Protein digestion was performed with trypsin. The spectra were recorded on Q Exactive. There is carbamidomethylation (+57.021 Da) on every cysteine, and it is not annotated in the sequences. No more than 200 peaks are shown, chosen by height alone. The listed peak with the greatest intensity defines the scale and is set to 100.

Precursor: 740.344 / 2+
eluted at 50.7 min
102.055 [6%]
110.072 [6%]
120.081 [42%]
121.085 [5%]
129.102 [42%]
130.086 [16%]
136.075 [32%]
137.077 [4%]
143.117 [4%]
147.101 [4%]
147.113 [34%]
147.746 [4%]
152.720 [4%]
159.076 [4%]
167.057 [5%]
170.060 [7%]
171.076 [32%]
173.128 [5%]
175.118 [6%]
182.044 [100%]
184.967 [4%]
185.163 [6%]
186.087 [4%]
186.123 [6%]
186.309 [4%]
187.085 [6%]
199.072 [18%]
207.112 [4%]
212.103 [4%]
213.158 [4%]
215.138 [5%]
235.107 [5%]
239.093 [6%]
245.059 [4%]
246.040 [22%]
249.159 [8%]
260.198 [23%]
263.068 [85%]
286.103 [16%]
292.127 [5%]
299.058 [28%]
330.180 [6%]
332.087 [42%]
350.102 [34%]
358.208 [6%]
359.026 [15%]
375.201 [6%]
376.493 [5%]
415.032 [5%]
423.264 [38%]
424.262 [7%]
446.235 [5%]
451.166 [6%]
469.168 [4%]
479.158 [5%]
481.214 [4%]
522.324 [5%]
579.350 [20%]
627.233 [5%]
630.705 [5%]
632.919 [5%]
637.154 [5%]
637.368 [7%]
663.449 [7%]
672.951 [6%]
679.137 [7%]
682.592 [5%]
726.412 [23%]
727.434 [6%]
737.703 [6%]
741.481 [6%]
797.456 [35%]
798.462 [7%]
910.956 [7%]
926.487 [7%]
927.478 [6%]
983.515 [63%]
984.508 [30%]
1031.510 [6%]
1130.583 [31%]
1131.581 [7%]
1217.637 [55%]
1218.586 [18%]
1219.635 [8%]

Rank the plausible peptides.
DM(ox)SFGEAFGVYIK
P(correct): 99%

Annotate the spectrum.
- y1 +K, 147.113
- y2 +I, 260.198
- y3 +Y, 423.264
- y4 +V, 522.324
- y5 +G, 579.350
- y6 +F, 726.412
- y7 +A, 797.456
- y8 +E, 926.487
- y9 +G, 983.515
- y10 +F, 1130.583
- y11 +S, 1217.637
- b2 +DM(ox), 263.068
- b3 +S, 350.102
- y1-H2O, 129.102
- y1-NH3, 130.086
- b2-CH4SO, 199.072
- b2-H2O, 245.059
- b3-CH4SO, 286.103
- b3-H2O, 332.087
- b4-H2O, 479.158
- int(SF-CO), 207.112
- int(SF), 235.107
- int(SFG), 292.127
- int(AFGV), 375.201
- imm E, 102.055
- imm F, 120.081
- imm Y, 136.075
- imm F isotope, 121.085
- imm Y isotope, 137.077
- y7 isotope, 798.462
- y10 isotope, 1131.581